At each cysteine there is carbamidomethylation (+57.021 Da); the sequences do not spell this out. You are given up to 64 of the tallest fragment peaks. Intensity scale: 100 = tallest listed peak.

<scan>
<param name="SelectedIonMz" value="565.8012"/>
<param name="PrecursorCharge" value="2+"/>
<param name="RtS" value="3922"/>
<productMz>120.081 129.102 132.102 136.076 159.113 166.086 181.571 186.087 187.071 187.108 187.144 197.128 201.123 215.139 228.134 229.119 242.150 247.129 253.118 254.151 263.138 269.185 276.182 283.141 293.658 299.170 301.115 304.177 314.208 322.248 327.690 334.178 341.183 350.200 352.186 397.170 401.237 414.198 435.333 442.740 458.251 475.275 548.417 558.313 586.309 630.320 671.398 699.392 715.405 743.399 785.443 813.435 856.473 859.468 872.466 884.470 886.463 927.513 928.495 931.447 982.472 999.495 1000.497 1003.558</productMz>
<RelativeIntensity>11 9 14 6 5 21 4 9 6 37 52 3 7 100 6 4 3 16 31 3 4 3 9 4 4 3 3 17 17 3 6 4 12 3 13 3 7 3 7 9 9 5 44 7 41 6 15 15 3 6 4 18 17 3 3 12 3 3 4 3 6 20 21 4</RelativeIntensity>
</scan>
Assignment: RFPGQLNADL (very high)
PTMs: none
Monoisotopic mass: 1129.5880 Da
Error: -0.1 ppm
Backbone bonds with an ion: 7 of 9
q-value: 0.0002
Order not shown by the fragments: R1-F2, P3-G4
Peak labels: y1 (132.102) | y2 (247.129) | b2 (304.177) | b4 (458.251) | b5 (586.309) | b5^2 (293.658) | b6 (699.392) | b6^2 (350.200) | b7 (813.435) | b8 (884.470) | b8^2 (442.740) | b9 (999.495) | y2-H2O (229.119) | y4-H2O (414.198) | b9-NH3 (982.472) | a2 (276.182) | a5 (558.313) | a6 (671.398) | a7 (785.443) | a8 (856.473) | internal PGQ (283.141) | internal GQL (299.170) | internal NAD (301.115) | immonium F (120.081) | b9 isotope (1000.497)

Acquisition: The sample originates from Homo sapiens. Enzyme used for proteolysis: chymotrypsin. For these measurements the instrument was Orbitrap Eclipse and fragmentation was done by HCD.